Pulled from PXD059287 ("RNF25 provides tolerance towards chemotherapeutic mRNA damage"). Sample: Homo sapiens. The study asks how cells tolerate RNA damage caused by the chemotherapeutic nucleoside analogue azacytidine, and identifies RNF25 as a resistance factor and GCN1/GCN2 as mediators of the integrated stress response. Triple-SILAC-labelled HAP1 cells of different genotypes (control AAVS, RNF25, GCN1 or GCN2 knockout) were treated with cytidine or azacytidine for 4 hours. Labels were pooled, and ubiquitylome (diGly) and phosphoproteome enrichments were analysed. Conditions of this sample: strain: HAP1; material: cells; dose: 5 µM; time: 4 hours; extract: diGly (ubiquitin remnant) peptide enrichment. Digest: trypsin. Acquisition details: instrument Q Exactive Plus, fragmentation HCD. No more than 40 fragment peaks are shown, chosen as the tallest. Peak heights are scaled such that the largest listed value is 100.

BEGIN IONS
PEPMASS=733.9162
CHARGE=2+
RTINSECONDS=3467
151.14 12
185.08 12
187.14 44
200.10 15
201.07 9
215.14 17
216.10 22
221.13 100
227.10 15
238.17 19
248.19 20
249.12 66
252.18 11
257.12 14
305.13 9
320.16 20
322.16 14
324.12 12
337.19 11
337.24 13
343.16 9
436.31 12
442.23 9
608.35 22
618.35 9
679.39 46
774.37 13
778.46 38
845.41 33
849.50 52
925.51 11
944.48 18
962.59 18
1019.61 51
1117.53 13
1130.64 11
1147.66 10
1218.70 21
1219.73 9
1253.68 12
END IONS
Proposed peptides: {"TFAQGLAVAGDVVSK[Label:2H(4)]": "99%"}
Molecular formula: C65H103[2H]4N17O21; Precursor error: +6.8 ppm; Explained intensity: 61%; Cleavages seen: 11 of 14; From protein: Glypican-4 (GPC4, O75487); Protein positions: 220-234; Protein's organism: Homo sapiens; Observed mass: 1465.818 Da; Order not fixed by the main ion series: T1-F2, G5-L6, G10-D11
Peaks accounted for: y1+ 151.14 | y2+ 238.17 | y3+ 337.24 | y4+ 436.31 | y6+ 608.35 | y7+ 679.39 | y8+ 778.46 | y9+ 849.50 | y11+ 1019.61 | y12+ 1147.66 | y13+ 1218.70 | b2+ 249.12 | b3+ 320.16 | y12-NH3+ 1130.64 | a2+ 221.13 | internal AQ 200.10 | internal AQG 257.12 | internal VAGD 343.16